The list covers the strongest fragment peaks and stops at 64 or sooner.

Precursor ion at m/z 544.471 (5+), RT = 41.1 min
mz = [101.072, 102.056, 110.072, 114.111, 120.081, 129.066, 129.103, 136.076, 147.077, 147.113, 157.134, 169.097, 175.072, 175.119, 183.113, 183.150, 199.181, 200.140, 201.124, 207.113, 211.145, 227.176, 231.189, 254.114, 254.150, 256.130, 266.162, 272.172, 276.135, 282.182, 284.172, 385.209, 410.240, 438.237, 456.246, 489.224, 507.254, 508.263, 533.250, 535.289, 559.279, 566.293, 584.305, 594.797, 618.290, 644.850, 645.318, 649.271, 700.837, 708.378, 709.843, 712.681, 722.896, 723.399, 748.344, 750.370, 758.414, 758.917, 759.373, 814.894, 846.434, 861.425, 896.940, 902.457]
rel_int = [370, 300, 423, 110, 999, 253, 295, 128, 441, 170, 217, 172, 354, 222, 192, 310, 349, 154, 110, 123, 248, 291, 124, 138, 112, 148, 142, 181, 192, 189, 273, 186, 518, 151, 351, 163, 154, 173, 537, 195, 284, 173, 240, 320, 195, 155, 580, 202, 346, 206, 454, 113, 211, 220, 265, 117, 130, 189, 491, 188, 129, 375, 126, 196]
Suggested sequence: SSPIAQPASSFQVETASQGHSISHHK
Reliability: 99%
Modifications: none
Explained intensity: 68%
Bonds covered: 15 of 25
Neutral mass: 2717.319 Da
Labelled peaks: immonium Q 101.072 | immonium E 102.056 | immonium H 110.072 | immonium F 120.081 | y(1)-H2O+ 129.103 | a(2)+ 147.077 | y(1)+ 147.113 | PA internal 169.097 | b(2)+ 175.072 | SI-H2O internal 183.113 | PI-CO internal 183.150 | SI internal 201.124 | PI internal 211.145 | b(3)-H2O+ 254.114 | PAS internal 256.130 | y(2)-H2O+ 266.162 | FQ internal 276.135 | PIA internal 282.182 | y(2)+ 284.172 | b(4)+ 385.209 | PIAQ internal 410.240 | b(5)-H2O+ 438.237 | b(5)+ 456.246 | y(9)-NH3++ 507.254 | y(4)+ 508.263 | y(10)++ 559.279 | b(6)-H2O+ 566.293 | b(6)+ 584.305 | y(11)++ 594.797 | PASSFQ internal 618.290 | y(12)++ 645.318 | y(13)-H2O++ 700.837 | y(6)+ 708.378 | y(13)++ 709.843 | y(14)-H2O++ 750.370 | y(14)++ 759.373 | y(15)-NH3++ 814.894 | y(16)++ 896.940 | y(8)+ 902.457

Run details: Organism(s): Homo sapiens. Sample conditions: material: kidney tissue; method: LC-MS/MS, Q Exactive HF. Enzyme used for proteolysis: trypsin. Spectra were acquired by HCD fragmentation.